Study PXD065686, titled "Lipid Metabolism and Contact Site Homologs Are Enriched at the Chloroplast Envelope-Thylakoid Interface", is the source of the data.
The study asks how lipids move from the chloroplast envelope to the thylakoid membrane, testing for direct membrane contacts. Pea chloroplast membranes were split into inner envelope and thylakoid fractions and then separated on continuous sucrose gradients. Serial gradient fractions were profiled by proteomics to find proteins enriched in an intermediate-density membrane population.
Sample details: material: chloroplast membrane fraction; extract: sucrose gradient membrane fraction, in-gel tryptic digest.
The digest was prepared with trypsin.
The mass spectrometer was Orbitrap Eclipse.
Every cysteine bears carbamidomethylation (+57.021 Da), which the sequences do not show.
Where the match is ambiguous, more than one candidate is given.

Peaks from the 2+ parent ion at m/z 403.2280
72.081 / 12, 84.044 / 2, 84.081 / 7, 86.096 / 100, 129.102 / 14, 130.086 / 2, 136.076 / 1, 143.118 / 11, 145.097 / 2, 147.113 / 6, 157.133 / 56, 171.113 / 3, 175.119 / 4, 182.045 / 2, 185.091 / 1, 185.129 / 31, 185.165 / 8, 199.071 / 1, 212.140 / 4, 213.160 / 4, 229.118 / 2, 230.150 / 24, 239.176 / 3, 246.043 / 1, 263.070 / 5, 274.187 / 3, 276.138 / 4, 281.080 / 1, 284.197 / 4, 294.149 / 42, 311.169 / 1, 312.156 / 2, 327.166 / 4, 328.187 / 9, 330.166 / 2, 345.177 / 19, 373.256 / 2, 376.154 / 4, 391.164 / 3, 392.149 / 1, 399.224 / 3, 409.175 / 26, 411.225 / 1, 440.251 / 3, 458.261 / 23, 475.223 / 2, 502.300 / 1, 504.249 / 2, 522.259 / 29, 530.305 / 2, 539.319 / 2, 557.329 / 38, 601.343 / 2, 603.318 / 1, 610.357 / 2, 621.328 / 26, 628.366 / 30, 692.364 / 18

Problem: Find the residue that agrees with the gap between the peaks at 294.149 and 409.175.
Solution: A difference of 115.026 is observed; it matches aspartate (D), residue mass 115.027.

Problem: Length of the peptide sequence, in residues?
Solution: Number of residues: 7.

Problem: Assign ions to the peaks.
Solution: 72.081: imm(V) | 84.081: imm(K-17) | 86.096: imm(L/I) | 129.102: y1-18 | 130.086: y1-17 | 143.118: int(AV-28) | 147.113: y1 | 157.133: a2 | 171.113: int(AV) | 185.129: b2 | 185.165: int(VL-28) | 213.160: int(VL) | 229.118: int(LD) | 230.150: y2-64 | 263.070: int(DM[Oxidation]) | 276.138: y2-18 | 284.197: b3 | 294.149: y2 | 311.169: y5^2 | 328.187: int(VLD) | 345.177: y3-64 | 376.154: int(LDM[Oxidation]) | 391.164: y3-18 | 392.149: y3-17 | 399.224: int(AVLD) | 409.175: y3 | 458.261: y4-64 | 475.223: int(VLDM[Oxidation]) | 504.249: y4-18 | 522.259: y4 | 557.329: y5-64 | 603.318: y5-18 | 621.328: y5 | 628.366: y6-64 | 692.364: y6

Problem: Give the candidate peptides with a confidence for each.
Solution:
  LAVLDM[Oxidation]K, 99%